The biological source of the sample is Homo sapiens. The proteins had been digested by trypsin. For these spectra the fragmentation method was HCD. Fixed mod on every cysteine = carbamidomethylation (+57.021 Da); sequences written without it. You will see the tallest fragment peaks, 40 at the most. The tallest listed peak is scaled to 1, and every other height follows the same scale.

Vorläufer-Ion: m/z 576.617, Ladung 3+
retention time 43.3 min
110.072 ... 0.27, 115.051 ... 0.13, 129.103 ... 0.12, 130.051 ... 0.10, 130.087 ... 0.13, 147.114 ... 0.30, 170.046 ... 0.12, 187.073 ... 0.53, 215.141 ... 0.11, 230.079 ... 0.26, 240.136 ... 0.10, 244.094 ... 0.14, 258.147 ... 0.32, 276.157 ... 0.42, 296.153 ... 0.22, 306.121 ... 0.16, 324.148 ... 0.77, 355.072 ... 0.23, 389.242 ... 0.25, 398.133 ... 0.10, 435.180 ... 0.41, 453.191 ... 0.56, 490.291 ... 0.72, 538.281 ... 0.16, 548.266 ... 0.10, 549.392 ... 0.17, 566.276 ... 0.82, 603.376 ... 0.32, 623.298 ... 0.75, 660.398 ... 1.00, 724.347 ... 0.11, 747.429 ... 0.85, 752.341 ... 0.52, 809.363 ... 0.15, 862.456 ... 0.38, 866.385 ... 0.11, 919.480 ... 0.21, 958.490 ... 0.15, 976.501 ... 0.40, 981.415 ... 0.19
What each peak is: 110.072 imm H, 115.051 GG internal, 129.103 y_1-H2O, 130.087 y_1-NH3, 147.114 y_1, 187.073 GE internal, 215.141 LT internal, 230.079 GGD internal, 244.094 GEG internal, 258.147 y_2-H2O, 276.157 y_2, 296.153 a_2, 324.148 b_2, 389.242 y_3, 435.180 b_3-H2O, 453.191 b_3, 490.291 y_4, 538.281 a_4, 548.266 b_4-H2O, 566.276 b_4, 603.376 y_5, 623.298 b_5, 660.398 y_6, 724.347 a_6, 747.429 y_7, 752.341 b_6, 809.363 b_7, 862.456 y_8, 866.385 b_8, 919.480 y_9, 958.490 y_10-H2O, 976.501 y_10, 981.415 b_9
Peptide call: HWEIGEGGDSGLTIEK - 99%
Modified residues: none
Chemical formula: C75H114N20O27
Calculated mass: 1726.8162 Da
Matched intensity: 92%
Source protein: Pleckstrin homology domain-containing family G member 6 (PLEKHG6, Q3KR16)
Taxon: Homo sapiens